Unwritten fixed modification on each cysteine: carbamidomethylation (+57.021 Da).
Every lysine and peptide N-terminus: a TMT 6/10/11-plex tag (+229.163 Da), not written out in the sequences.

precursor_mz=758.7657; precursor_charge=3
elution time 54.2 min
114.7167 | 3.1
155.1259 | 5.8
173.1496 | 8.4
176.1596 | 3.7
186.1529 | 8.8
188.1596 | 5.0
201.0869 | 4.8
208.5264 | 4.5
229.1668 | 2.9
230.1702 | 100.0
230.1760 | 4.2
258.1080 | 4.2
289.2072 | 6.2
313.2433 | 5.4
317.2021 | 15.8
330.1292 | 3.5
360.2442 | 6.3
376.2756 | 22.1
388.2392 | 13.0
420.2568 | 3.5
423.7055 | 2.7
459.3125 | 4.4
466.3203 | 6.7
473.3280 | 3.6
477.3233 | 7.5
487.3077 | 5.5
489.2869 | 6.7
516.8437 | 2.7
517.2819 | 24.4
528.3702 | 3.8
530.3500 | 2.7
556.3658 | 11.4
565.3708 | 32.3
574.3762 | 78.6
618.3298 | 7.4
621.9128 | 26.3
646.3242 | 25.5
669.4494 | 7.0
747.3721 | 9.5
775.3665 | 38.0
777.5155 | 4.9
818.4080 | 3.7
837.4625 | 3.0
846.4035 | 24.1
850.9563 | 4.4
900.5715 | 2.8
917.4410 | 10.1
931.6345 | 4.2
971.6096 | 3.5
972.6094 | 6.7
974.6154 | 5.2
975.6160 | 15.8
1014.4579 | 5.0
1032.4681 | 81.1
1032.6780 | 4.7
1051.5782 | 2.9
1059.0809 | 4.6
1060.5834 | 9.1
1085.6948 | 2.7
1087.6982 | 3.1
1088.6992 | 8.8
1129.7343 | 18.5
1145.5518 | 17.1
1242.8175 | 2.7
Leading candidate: SAEEEAADLPTKPTK
Est. probability: 99%
Mods: only the fixed ones
Mass error: +1.3 ppm
Matched intensity: 81%
Bonds covered: 14 of 14
From protein: PEST proteolytic signal-containing nuclear protein (PCNP, Q8WW12)
Position in protein: 53-67
Peak labels:
m/z 201.0869: int(AE)
m/z 230.1702: intact tag
m/z 258.1080: int(AAD)
m/z 289.2072: a(1)
m/z 317.2021: b(1)
m/z 330.1292: int(AEE)
m/z 360.2442: a(2)
m/z 376.2756: y(1)
m/z 388.2392: b(2)
m/z 459.3125: y(2)-H2O
m/z 466.3203: y(4)²⁺
m/z 477.3233: y(2)
m/z 489.2869: a(3)
m/z 516.8437: y(5)²⁺
m/z 517.2819: b(3)
m/z 556.3658: y(3)-H2O
m/z 565.3708: y(6)²⁺
m/z 574.3762: y(3)
m/z 618.3298: a(4)
m/z 621.9128: y(7)²⁺
m/z 646.3242: b(4)
m/z 669.4494: int(LPTK)
m/z 747.3721: a(5)
m/z 775.3665: b(5)
m/z 818.4080: a(6)
m/z 846.4035: b(6)
m/z 850.9563: b(12)²⁺
m/z 917.4410: b(7)
m/z 931.6345: y(4)
m/z 1014.4579: b(8)-H2O
m/z 1032.4681: b(8)
m/z 1032.6780: y(5)
m/z 1129.7343: y(6)
m/z 1145.5518: b(9)
m/z 1242.8175: y(7)

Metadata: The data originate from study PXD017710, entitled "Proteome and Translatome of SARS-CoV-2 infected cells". In terms of species, the sample is from Homo sapiens. Recorded for this sample: run type: fraction series; material: cells; fraction: 3. enzyme=trypsin. Data were collected with HCD fragmentation on Q Exactive HF.